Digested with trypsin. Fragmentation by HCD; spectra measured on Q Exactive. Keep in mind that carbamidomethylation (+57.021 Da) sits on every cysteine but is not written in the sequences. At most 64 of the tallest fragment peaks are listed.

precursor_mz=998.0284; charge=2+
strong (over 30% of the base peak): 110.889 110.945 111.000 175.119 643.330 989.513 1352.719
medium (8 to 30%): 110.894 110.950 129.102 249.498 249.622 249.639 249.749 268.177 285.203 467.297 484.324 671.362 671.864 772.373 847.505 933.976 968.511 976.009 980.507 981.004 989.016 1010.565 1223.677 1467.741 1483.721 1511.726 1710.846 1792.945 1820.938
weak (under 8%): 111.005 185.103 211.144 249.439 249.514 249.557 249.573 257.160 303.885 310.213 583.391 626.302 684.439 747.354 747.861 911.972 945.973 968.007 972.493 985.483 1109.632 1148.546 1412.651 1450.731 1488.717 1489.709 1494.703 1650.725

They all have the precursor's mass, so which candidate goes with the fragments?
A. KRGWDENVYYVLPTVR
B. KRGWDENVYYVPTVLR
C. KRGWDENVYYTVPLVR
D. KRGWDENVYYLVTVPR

C = KRGWDENVYYTVPLVR.

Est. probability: 0.99
Annotated peaks:
| m/z | ion |
|---|---|
| 175.119 | y1 |
| 211.144 | int PL |
| 257.160 | y2-NH3 |
| 268.177 | b2-NH3 |
| 285.203 | b2 |
| 310.213 | int VPL |
| 467.297 | y4-NH3 |
| 484.324 | y4 |
| 583.391 | y5 |
| 626.302 | b5-NH3 |
| 643.330 | b5 |
| 684.439 | y6 |
| 747.354 | b12-H2O++ |
| 747.861 | b12-H2O++ isotope |
| 772.373 | b6 |
| 847.505 | y7 |
| 933.976 | y15++ |
| 985.483 | b8 |
| 989.016 | parent-H2O++ |
| 989.513 | parent-NH3++ |
| 1010.565 | y8 |
| 1109.632 | y9 |
| 1148.546 | b9 |
| 1223.677 | y10 |
| 1352.719 | y11 |
| 1412.651 | b11 |
| 1450.731 | y12-NH3 |
| 1467.741 | y12 |
| 1483.721 | a12 |
| 1494.703 | b12-NH3 |
| 1511.726 | b12 |
| 1710.846 | y14 |
| 1792.945 | a15 |
| 1820.938 | b15 |